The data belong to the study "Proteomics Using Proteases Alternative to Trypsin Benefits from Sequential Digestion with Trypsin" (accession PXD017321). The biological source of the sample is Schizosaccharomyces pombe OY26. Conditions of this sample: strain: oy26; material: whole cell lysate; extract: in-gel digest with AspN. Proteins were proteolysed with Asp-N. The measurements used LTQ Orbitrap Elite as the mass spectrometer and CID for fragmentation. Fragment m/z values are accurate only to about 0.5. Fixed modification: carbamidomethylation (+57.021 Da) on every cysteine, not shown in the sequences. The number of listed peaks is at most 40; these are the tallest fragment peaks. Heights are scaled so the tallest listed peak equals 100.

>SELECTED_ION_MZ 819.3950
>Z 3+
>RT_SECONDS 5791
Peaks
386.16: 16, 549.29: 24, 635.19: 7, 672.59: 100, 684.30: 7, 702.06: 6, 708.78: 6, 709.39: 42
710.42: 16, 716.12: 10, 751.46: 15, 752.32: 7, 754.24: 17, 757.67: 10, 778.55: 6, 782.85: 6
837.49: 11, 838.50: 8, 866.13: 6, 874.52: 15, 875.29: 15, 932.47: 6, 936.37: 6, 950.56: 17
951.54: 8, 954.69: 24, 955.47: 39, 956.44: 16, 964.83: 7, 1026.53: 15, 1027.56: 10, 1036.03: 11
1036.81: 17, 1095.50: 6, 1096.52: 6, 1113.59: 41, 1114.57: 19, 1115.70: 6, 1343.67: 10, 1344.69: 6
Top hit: ETAKPYFIYPGYAFVCYPNR [high]
Mods: only the fixed ones; Error: -1.6 ppm; Share of listed intensity explained: 79%; Protein: Saccharopine dehydrogenase [NADP(+), L-glutamate-forming] (lys9, O59711); Location: 204-223; Taxon: Schizosaccharomyces pombe; Observed mass: 2455.163 Da; Specificity: one end was not made by the enzyme; Residues the ladder does not order: E1-F7, P10-Y12, F14-V15, P18-R20
Peak labels:
386.16 → y3
549.29 → y4
672.59 → y11++
709.39 → y5
710.42 → y5 isotope
716.12 → b12++
751.46 → b13++
754.24 → y12++
837.49 → b7
838.50 → b7 isotope
874.52 → b15++
932.47 → b8-H2O
950.56 → b8
951.54 → b8 isotope
954.69 → b16++
955.47 → y7
956.44 → y7 isotope
1026.53 → y8
1027.56 → y8 isotope
1036.03 → b17++
1095.50 → b9-H2O
1096.52 → b9-NH3
1113.59 → b9 or y18++
1343.67 → y11
1344.69 → y11 isotope